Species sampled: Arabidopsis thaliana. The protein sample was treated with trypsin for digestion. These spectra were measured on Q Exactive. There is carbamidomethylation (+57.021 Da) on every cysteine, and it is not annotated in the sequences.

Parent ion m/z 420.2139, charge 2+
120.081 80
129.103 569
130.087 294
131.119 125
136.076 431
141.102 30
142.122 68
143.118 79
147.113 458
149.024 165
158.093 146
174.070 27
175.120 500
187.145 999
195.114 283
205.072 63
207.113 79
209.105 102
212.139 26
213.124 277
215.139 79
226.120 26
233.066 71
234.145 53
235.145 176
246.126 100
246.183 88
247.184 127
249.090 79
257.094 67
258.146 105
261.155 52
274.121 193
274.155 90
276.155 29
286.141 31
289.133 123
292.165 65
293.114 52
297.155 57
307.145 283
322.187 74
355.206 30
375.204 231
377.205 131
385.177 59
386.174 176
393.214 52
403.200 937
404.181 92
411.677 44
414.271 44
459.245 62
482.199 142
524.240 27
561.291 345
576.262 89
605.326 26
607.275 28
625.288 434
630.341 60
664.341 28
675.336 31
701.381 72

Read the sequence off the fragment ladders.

Taking the precursor at m/z 420.2139 with its charge of 2+, we get a neutral mass of 838.413 Da.

y ladder, read from the C-terminal end, beginning with water plus a proton (19.018):
y1 147.113: +128.095 = K
y2 276.155: +129.042 = E
y3 377.205: +101.050 = T
y4 524.240: +147.035 = M(+15.99)
y5 625.288: +101.048 = T
From the final y ion to the whole peptide (MH+): 214.13 = a gap (could be L/I + T, in either order)

The steps fix {214.13}TM(ox)TEK, where a mass stands for residues that they leave open.

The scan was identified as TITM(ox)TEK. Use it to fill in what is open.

214.13: TI, 214.132 by calculation
Whole peptide: calculated 838.411 Da, measured 838.413.

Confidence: 0.99
Ions assigned:
* 187.145 = a2
* 129.103 = y1-H2O
* 147.113 = y1
* 625.288 = y5
* 561.291 = y5-CH4SO
* 130.087 = y1-NH3
* 377.205 = y3
* 258.146 = y2-H2O
* 215.139 = b2
* 276.155 = y2
* 607.275 = y5-H2O
* 524.240 = y4